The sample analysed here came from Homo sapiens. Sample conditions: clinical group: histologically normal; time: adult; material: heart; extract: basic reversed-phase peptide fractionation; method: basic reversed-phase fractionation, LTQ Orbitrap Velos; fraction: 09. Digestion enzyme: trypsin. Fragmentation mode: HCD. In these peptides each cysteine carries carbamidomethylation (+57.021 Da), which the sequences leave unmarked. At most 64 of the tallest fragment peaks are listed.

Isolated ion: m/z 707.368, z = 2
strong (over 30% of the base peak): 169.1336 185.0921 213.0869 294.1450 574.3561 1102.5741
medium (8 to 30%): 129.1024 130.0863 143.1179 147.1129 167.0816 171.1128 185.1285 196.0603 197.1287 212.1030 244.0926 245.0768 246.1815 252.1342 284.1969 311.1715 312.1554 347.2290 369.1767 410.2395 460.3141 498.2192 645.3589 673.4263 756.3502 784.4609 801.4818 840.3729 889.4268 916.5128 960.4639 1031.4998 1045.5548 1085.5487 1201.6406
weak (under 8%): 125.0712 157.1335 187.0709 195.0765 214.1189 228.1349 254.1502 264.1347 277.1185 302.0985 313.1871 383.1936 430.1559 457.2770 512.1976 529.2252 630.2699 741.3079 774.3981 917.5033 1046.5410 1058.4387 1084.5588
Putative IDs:
- N[+0.9840]PVGEDQVNLTVK: 99%
Theoretical neutral mass: 1412.7147 Da | Matched intensity: 72% | Source protein: Myosin-binding protein C, cardiac-type (MYBPC3, Q14896) | Organism: Homo sapiens | Precursor neutral mass: 1412.721 Da | Order taken from the database: N1-P2
Peaks accounted for: y(1) at 147.1129 | y(2) at 246.1815 | y(3) at 347.2290 | y(4) at 460.3141 | y(5) at 574.3561 | y(6) at 673.4263 | y(7) at 801.4818 | y(8) at 916.5128 | y(9) at 1045.5548 | y(10) at 1102.5741 | y(11) at 1201.6406 | b(2) at 213.0869 | b(3) at 312.1554 | b(4) at 369.1767 | b(5) at 498.2192 | b(7) at 741.3079 | b(8) at 840.3729 | y(1)-H2O at 129.1024 | y(1)-NH3 at 130.0863 | y(7)-NH3 at 784.4609 | y(10)-H2O at 1084.5588 | y(10)-NH3 at 1085.5487 | b(2)-H2O at 195.0765 | b(2)-NH3 at 196.0603 | b(3)-H2O at 294.1450 | a(2) at 185.0921 | int PV-CO at 169.1336 | int GE at 187.0709 | int PV at 197.1287 | int VN at 214.1189 | int QV at 228.1349 | int DQ at 244.0926 | int ED at 245.0768 | int PVG at 254.1502 | int GED at 302.0985 | int PVGE at 383.1936 | int GEDQ at 430.1559